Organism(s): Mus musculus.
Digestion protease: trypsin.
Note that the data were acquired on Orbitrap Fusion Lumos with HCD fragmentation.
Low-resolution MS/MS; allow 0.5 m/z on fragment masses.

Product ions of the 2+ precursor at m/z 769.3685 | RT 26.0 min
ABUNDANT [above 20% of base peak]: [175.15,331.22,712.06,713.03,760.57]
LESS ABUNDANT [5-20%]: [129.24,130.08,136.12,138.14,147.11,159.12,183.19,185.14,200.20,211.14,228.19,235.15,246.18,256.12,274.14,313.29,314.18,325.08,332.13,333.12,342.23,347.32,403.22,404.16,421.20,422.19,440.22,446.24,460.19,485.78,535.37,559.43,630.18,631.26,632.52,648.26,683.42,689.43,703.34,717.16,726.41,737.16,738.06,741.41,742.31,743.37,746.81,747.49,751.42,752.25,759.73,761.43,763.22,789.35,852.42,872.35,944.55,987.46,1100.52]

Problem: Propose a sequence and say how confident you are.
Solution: DGTFLNLESDDRR (prob. 99%)

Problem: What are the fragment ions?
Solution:
mz,ion
712.06,y12++
760.57,p-H2O++
331.22,y2
175.15,y1
274.14,b3
987.46,y8-NH3
403.22,b4-H2O
256.12,b3-H2O
648.26,y5 or b6
314.18,y2-NH3
446.24,y3
631.26,b6-NH3 or y5-NH3
1100.52,y9-NH3
559.43,y9++
313.29,y2-H2O
683.42,y11++
421.20,b4
246.18,a3

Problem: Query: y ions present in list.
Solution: y1, y2, y3, y9, y11 and y12.

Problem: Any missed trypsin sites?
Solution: The count is 1, after R12.

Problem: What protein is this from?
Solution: Neogenin (Neo1, P97798), residues 100 to 112.

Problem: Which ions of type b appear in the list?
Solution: b3 and b4.